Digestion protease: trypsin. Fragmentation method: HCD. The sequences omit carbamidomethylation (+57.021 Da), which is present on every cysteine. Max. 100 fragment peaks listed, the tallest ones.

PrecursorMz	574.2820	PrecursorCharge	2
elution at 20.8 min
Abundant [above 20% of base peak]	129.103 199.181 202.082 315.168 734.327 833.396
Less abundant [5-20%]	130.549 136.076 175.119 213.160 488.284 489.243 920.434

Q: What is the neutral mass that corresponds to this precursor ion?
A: 1146.549 Da; that is (m/z − 1.00728) times 2.

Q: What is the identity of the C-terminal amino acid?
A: Arginine, i.e. R.

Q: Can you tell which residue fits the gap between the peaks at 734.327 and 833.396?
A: Delta = 99.069; match: valine (V) (residue mass 99.068).

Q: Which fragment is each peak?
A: 175.119 -> y1 | 489.243 -> y4 | 734.327 -> y6 | 833.396 -> y7 | 202.082 -> b2 | 315.168 -> b3 | 213.160 -> int. IV

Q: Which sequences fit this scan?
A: SNIVNMANER, high

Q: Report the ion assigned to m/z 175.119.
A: Ion: y1. m/z: 175.119. Corresponds to the last residue (R), charge 1+.